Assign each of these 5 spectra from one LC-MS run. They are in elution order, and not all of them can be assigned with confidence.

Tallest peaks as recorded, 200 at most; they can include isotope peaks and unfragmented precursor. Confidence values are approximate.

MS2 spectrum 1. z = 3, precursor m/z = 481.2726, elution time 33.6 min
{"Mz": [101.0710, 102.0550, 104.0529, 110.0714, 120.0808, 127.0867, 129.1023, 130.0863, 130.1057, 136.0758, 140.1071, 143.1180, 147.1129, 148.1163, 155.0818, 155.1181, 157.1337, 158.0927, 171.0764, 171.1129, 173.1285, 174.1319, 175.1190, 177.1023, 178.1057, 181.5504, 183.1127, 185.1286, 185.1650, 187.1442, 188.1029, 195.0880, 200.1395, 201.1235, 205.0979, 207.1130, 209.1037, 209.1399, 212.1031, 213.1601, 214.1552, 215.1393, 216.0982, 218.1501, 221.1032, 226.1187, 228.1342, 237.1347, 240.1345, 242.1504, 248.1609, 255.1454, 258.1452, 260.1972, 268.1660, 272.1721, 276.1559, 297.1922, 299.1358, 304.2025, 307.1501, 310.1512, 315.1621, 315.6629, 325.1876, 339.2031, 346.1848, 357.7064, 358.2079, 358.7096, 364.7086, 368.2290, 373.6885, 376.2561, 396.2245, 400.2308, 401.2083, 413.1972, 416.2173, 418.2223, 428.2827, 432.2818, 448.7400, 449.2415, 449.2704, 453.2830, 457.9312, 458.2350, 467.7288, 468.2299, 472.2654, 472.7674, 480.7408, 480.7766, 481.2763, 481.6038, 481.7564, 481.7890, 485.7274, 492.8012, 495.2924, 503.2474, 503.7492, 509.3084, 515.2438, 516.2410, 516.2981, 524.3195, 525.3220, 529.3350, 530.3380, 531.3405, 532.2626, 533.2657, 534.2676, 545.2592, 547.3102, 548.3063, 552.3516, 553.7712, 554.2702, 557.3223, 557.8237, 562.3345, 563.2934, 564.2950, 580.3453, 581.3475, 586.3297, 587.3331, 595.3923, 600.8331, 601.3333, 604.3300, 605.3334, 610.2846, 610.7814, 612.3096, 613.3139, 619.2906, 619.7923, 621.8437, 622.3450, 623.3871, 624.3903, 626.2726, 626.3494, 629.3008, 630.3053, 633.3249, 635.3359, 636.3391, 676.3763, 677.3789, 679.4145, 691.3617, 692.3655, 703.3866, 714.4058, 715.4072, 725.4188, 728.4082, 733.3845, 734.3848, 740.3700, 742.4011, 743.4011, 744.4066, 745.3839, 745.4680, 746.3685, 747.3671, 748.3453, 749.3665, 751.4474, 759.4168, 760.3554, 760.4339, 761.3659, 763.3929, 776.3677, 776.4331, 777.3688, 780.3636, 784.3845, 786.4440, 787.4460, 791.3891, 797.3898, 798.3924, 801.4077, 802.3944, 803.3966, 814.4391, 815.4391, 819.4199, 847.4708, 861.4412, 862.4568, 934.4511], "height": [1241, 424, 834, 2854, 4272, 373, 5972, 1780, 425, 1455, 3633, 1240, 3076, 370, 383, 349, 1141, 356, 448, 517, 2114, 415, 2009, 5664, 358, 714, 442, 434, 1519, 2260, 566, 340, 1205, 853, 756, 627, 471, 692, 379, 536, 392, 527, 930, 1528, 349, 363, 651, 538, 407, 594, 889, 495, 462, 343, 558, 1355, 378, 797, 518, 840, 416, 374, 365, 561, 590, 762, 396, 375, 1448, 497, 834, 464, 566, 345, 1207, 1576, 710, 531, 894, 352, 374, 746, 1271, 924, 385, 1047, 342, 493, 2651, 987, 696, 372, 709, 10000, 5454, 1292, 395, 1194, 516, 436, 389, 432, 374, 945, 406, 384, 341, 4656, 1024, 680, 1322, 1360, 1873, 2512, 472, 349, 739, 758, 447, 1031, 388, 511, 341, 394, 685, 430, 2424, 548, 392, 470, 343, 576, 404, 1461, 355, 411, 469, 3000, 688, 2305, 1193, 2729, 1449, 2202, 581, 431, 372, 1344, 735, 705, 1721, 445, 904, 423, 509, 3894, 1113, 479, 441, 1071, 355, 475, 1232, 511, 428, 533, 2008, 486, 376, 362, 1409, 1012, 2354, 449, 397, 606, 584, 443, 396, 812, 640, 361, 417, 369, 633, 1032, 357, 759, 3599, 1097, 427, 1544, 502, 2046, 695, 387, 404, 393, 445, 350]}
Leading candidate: KGPGLAVQSGDK[Propionyl]TK
Chance of being right: 30%
Other possibilities: K[Propionyl]GPGLAVQSGDKTK [5%]
Positional isomers that this scan does not fully resolve.
Fragment assignments, assuming the first:
m/z 101.07: imm Q
m/z 129.10: y1-H2O
m/z 130.09: y1-NH3
m/z 130.11: y1-H2O 13C
m/z 147.11: y1
m/z 148.12: y1 13C
m/z 248.16: y2
m/z 346.18: y6++
m/z 401.21: y7-H2O++
m/z 432.28: y3
m/z 453.28: b5
m/z 524.32: b6
m/z 525.32: b6 13C
m/z 547.31: y4
m/z 595.39: a7
m/z 604.33: y5
m/z 605.33: y5 13C
m/z 623.39: b7
m/z 624.39: b7 13C
m/z 691.36: y6
m/z 692.37: y6 13C
m/z 751.45: b8
m/z 801.41: y7-H2O
m/z 802.39: y7-NH3
m/z 803.40: y7-NH3 13C
m/z 819.42: y7

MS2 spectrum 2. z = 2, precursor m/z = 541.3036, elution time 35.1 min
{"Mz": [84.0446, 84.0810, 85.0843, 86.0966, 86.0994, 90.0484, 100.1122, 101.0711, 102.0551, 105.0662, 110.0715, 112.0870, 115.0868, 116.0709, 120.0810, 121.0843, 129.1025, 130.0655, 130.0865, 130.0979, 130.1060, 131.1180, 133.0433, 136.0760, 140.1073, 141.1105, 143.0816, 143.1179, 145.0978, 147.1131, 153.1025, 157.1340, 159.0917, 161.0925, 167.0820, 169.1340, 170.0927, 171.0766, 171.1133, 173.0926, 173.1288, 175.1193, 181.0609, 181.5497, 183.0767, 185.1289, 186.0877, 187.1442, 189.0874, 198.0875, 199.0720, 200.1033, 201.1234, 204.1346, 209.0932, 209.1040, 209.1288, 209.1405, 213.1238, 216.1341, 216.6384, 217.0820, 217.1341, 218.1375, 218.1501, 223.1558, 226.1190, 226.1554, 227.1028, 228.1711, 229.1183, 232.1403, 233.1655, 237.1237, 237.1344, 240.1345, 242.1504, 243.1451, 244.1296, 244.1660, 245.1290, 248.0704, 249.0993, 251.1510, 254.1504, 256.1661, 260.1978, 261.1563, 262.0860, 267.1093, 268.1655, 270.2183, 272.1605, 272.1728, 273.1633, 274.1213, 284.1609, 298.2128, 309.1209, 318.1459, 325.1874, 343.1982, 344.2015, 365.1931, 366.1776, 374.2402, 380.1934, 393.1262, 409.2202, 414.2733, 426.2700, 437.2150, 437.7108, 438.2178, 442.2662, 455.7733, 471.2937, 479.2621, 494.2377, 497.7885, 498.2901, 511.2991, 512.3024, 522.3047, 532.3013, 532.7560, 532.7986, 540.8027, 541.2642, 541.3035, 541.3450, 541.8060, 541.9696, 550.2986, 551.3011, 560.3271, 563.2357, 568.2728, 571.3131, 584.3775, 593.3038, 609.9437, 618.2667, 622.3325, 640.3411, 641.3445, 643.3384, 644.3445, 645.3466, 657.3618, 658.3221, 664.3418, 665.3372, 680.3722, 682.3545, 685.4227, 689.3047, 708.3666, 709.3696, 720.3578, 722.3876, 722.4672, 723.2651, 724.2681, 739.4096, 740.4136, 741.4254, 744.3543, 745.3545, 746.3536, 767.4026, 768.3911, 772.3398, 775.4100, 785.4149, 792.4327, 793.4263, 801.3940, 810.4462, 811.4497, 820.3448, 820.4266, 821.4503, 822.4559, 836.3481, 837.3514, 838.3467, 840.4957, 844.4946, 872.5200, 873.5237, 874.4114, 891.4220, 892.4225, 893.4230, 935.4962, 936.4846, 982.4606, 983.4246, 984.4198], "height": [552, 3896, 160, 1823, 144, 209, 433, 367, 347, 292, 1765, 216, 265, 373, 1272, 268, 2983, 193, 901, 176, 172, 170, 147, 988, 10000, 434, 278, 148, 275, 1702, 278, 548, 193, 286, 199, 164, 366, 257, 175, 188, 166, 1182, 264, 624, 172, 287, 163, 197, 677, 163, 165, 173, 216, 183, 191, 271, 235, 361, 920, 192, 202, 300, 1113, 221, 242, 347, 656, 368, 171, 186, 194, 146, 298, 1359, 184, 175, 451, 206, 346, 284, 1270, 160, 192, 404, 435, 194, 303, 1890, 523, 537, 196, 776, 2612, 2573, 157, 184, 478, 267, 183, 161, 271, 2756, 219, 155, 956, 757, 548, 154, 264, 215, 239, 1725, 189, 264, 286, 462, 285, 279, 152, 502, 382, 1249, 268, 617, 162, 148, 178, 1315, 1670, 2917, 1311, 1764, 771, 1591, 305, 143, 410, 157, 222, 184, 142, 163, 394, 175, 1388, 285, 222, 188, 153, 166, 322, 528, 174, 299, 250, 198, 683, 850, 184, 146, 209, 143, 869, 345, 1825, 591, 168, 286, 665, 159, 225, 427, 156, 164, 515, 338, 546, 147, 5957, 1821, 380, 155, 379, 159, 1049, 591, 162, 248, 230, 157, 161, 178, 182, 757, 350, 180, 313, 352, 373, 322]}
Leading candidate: SK[Propionyl]AVEHINK
Chance of being right: 90%
Other possibilities: none
Mods: propionylation on K2
Molecular formula: C47H80N14O15
Bonds covered: 8 of 8
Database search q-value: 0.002
Cleavage: one end was not made by the enzyme
Fragment assignments:
m/z 84.04: imm E-H2O
m/z 84.08: imm K-NH3
m/z 85.08: imm K-NH3 13C
m/z 86.10: imm L/I
m/z 102.06: imm E
m/z 110.07: imm H
m/z 129.10: y1-H2O
m/z 130.09: y1-NH3
m/z 147.11: y1
m/z 213.12: b4-NH3++
m/z 243.15: y2-H2O
m/z 244.13: y2-NH3
m/z 244.17: a2
m/z 254.15: b2-H2O
m/z 261.16: y2
m/z 272.16: b2
m/z 273.16: b2 13C
m/z 325.19: b3-H2O
m/z 343.20: b3
m/z 344.20: b3 13C
m/z 365.19: internal HIN
m/z 366.18: internal VEH
m/z 374.24: y3
m/z 380.19: internal EHI
m/z 414.27: a4
m/z 437.22: internal AVEH
m/z 438.22: internal AVEH 13C
m/z 442.27: b4
m/z 479.26: internal VEHI
m/z 494.24: internal EHIN
m/z 497.79: y8++
m/z 498.29: y8++ 13C
m/z 511.30: y4
m/z 512.30: y4 13C
m/z 532.30: prec-H2O++
m/z 532.80: prec-H2O++ 13C
m/z 541.30: prec++
m/z 541.81: prec++ 13C
m/z 571.31: b5
m/z 622.33: y5-H2O
m/z 640.34: y5
m/z 641.34: y5 13C
m/z 680.37: a6
m/z 708.37: b6
m/z 709.37: b6 13C
m/z 722.39: y6-NH3
m/z 739.41: y6
m/z 740.41: y6 13C
m/z 792.43: y7-H2O
m/z 793.43: y7-NH3
m/z 810.45: y7
m/z 811.45: y7 13C
m/z 821.45: b7
m/z 822.46: b7 13C
m/z 935.50: b8

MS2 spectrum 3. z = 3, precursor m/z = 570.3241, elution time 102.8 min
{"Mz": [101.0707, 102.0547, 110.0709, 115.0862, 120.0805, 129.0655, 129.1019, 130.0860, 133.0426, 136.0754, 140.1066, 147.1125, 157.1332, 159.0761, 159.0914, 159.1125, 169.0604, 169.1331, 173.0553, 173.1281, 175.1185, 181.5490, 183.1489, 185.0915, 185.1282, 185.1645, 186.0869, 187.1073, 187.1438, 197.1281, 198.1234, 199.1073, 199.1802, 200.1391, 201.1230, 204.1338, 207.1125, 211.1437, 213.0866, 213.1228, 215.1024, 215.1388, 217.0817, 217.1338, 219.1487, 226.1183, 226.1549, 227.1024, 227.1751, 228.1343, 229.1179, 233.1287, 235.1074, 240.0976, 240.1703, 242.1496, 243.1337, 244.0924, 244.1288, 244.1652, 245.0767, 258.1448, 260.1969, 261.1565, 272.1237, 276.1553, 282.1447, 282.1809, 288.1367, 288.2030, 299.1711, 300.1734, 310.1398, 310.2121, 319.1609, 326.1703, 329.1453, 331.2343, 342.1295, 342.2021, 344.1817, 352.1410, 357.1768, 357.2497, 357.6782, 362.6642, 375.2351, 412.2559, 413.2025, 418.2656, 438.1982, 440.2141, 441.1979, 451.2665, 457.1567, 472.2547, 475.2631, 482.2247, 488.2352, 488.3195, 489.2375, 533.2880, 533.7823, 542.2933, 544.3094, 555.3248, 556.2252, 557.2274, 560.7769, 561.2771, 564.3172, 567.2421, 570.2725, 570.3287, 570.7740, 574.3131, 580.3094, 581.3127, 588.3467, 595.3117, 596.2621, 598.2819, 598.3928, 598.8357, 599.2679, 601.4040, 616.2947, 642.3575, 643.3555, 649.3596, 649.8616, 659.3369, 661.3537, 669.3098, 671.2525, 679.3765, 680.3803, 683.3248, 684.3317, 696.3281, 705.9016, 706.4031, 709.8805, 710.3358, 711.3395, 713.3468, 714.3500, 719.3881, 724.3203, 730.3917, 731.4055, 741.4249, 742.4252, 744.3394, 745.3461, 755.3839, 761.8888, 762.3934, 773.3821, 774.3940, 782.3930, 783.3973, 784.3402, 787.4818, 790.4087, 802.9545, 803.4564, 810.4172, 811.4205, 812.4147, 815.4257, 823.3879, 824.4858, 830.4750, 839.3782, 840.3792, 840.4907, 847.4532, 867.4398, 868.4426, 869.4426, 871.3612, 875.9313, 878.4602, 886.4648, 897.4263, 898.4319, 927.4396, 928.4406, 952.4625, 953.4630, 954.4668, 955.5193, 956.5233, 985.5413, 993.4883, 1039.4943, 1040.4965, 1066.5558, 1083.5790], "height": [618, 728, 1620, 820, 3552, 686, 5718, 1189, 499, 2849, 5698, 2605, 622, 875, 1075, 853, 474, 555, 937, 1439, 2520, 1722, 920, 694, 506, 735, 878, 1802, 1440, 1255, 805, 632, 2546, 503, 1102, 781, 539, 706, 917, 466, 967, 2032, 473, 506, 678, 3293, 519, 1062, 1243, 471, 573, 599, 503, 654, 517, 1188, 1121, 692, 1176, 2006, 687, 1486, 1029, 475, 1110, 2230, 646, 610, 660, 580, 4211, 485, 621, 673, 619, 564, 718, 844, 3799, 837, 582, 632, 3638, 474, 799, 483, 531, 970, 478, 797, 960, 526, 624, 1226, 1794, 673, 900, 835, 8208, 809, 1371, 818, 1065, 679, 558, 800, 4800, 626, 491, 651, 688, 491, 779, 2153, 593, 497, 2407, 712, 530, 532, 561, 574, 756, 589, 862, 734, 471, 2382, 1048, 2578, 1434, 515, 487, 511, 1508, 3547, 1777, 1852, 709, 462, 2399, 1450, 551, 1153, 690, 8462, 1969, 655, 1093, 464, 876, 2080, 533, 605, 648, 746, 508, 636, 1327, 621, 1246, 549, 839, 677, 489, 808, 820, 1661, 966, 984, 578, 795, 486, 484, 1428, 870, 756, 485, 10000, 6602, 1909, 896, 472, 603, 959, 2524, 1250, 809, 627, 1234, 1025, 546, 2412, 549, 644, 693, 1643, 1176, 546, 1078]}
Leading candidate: NK[Propionyl]ITLQDVVSHSK[Propionyl]K
Chance of being right: 90%
Other possibilities: none
Mods: propionylation on K2 and propionylation on K13
Molecular formula: C75H129N21O24
Bonds covered: 12 of 13
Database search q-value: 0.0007
Fragment assignments:
m/z 101.07: imm Q
m/z 110.07: imm H
m/z 129.10: y1-H2O
m/z 130.09: y1-NH3
m/z 147.11: y1
m/z 201.12: y3-NH3++
m/z 282.14: b2-NH3
m/z 299.17: b2
m/z 300.17: b2 13C
m/z 331.23: y2
m/z 412.26: b3
m/z 418.27: y3
m/z 533.29: y9-H2O++
m/z 533.78: y9-NH3++
m/z 542.29: y9++
m/z 555.32: y4
m/z 564.32: prec-H2O+++
m/z 570.33: prec+++
m/z 598.84: y10++
m/z 642.36: y5
m/z 643.36: y5 13C
m/z 649.36: y11++
m/z 649.86: y11++ 13C
m/z 705.90: y12++
m/z 706.40: y12++ 13C
m/z 741.42: y6
m/z 742.43: y6 13C
m/z 840.49: y7
m/z 955.52: y8
m/z 956.52: y8 13C
m/z 1066.56: y9-NH3
m/z 1083.58: y9

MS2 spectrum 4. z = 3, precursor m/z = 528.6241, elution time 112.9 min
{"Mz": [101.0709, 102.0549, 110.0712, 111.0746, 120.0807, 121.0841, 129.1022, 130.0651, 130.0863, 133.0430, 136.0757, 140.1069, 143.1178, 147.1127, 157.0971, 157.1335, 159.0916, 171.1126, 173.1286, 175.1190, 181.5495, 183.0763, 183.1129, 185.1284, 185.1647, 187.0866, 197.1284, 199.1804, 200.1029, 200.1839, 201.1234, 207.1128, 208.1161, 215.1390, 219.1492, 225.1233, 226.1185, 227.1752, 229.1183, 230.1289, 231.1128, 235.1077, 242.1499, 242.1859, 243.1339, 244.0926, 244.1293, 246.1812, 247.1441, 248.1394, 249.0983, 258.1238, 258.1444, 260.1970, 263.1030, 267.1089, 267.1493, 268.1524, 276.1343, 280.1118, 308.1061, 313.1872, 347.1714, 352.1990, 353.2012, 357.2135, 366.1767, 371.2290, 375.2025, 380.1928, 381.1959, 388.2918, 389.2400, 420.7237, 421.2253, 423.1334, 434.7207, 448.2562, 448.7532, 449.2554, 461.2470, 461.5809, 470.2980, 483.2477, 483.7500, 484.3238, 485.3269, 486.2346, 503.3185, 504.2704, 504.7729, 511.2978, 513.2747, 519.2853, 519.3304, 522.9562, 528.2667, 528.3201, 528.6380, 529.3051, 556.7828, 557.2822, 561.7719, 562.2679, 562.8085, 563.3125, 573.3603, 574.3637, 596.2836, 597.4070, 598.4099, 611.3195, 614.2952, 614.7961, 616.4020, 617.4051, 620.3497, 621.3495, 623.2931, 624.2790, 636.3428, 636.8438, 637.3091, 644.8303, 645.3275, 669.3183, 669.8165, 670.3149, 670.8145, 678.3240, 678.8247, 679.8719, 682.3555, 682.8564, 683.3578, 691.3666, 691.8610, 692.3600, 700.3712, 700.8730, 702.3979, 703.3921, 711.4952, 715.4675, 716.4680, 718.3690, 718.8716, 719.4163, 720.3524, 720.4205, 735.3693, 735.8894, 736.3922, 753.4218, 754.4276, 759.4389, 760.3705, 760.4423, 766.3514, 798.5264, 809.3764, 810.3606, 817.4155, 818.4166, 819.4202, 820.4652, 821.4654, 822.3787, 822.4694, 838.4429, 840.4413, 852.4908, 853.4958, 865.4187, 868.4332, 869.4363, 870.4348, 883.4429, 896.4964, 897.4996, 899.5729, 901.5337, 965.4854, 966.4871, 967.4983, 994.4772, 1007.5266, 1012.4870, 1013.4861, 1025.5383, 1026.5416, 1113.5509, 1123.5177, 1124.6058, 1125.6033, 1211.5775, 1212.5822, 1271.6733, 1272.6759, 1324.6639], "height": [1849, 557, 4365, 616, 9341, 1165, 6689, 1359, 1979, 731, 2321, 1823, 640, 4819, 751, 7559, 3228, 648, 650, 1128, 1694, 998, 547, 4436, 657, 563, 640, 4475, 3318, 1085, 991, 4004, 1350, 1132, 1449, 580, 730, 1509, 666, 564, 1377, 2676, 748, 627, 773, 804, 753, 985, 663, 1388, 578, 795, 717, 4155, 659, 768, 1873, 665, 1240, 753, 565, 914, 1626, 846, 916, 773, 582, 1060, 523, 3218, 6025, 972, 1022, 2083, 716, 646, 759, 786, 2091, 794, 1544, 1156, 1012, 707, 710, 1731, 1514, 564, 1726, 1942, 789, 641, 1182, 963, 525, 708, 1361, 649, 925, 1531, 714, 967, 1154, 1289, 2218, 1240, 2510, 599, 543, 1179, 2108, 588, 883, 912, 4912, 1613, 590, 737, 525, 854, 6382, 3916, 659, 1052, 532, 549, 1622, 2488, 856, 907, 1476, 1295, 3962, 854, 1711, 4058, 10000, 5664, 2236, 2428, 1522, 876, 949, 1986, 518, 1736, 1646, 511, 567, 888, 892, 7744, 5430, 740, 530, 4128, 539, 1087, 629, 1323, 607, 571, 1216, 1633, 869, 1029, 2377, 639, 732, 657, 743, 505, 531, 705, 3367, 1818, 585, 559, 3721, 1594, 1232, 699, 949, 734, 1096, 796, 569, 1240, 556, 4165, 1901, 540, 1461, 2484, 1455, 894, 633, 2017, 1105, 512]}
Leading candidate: LAQFVEHWK[Propionyl]ELK
Chance of being right: 90%
Other possibilities: none
Mods: propionylation on K9
Molecular formula: C76H114N18O19
Bonds covered: 11 of 11
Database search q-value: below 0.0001
Fragment assignments:
m/z 101.07: imm Q
m/z 102.05: imm E
m/z 110.07: imm H
m/z 111.07: imm H 13C
m/z 120.08: imm F
m/z 121.08: imm F 13C
m/z 129.10: y1-H2O
m/z 130.09: y1-NH3
m/z 147.11: y1
m/z 157.13: a2
m/z 159.09: imm W
m/z 185.13: b2
m/z 200.10: internal AQ
m/z 201.12: internal VE-CO
m/z 215.14: internal EL-CO
m/z 219.15: internal FV-CO
m/z 225.12: internal EL-H2O
m/z 229.12: internal VE
m/z 242.19: y2-H2O
m/z 243.13: internal EL
m/z 247.14: internal FV
m/z 248.14: internal QF-CO
m/z 249.10: internal EH-H2O
m/z 260.20: y2
m/z 267.11: internal EH
m/z 276.13: internal QF
m/z 313.19: b3
m/z 347.17: internal AQF
m/z 366.18: internal VEH
m/z 371.23: y3-H2O
m/z 375.20: internal QFV
m/z 389.24: y3
m/z 448.75: y6++
m/z 449.26: y6++ 13C
m/z 504.27: y7-H2O++
m/z 504.77: y7-H2O++ 13C
m/z 513.27: y7++
m/z 562.81: y8++
m/z 563.31: y8++ 13C
m/z 573.36: y4
m/z 574.36: y4 13C
m/z 636.34: y9++
m/z 636.84: y9++ 13C
m/z 637.31: internal EHWK[Propionyl]
m/z 691.37: y10-H2O++
m/z 691.86: y10-NH3++
m/z 692.36: y10-NH3++ 13C
m/z 700.37: y10++
m/z 700.87: y10++ 13C
m/z 735.89: y11++
m/z 736.39: y11++ 13C
m/z 759.44: y5
m/z 760.44: y5 13C
m/z 896.50: y6
m/z 897.50: y6 13C
m/z 994.48: b8-NH3
m/z 1007.53: y7-H2O
m/z 1025.54: y7
m/z 1026.54: y7 13C
m/z 1124.61: y8
m/z 1125.60: y8 13C
m/z 1271.67: y9
m/z 1272.68: y9 13C
m/z 1324.66: b10

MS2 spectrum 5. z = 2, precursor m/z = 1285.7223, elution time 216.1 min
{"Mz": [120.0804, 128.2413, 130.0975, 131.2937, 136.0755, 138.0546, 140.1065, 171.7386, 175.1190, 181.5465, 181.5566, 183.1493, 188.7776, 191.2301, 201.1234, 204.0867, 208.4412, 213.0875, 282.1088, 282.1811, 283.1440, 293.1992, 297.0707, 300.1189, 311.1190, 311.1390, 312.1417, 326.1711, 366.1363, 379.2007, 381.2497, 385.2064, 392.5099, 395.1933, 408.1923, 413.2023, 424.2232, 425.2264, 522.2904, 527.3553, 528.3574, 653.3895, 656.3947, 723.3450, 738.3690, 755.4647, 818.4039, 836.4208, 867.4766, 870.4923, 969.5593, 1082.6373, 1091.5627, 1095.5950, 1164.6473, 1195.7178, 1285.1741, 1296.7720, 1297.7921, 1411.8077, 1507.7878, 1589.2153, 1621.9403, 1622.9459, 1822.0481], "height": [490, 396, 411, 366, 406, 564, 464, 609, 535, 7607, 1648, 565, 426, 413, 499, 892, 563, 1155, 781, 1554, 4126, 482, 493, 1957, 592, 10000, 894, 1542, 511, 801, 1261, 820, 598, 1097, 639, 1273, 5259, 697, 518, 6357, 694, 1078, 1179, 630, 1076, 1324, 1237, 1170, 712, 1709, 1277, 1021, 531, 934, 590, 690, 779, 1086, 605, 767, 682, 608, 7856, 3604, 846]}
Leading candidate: YFILPDSLPLDTLLVDVEPK[Propionyl]VK
Chance of being right: 80%
Other possibilities: YFILPDSLPLDTLLVDVEPKVK[Propionyl] [5%]
Positional isomers that this scan does not fully resolve.
Fragment assignments, assuming the first:
m/z 120.08: imm F
m/z 136.08: imm Y
m/z 201.12: internal SL
m/z 213.09: internal PD
m/z 282.11: internal PDS-H2O
m/z 282.18: internal PK[Propionyl]
m/z 283.14: a2
m/z 300.12: internal PDS
m/z 311.14: b2
m/z 312.14: b2 13C
m/z 326.17: internal LPD
m/z 381.25: internal PK[Propionyl]V
m/z 413.20: internal LPDS
m/z 424.22: b3
m/z 425.23: b3 13C
m/z 527.36: y4
m/z 528.36: y4 13C
m/z 653.39: internal PLDTLL
m/z 656.39: y5
m/z 755.46: y6
m/z 818.40: b7-H2O
m/z 836.42: b7
m/z 870.49: y7
m/z 969.56: y8
m/z 1082.64: y9
m/z 1195.72: y10
m/z 1296.77: y11
m/z 1411.81: y12
m/z 1621.94: y14
m/z 1622.95: y14 13C
m/z 1822.05: y16

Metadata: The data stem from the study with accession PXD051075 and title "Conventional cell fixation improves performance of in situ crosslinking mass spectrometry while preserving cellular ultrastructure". The study's record names Escherichia coli and Homo sapiens. Recorded for this sample: strain: A549; material: cells; treatment: no fixation; dose: 1 mM labeling reagent; time: 30 min labeling; medium: Ham's F-12K with 10% FBS. Protein cleavage by trypsin. Which instrument and fragmentation? Orbitrap Eclipse and HCD.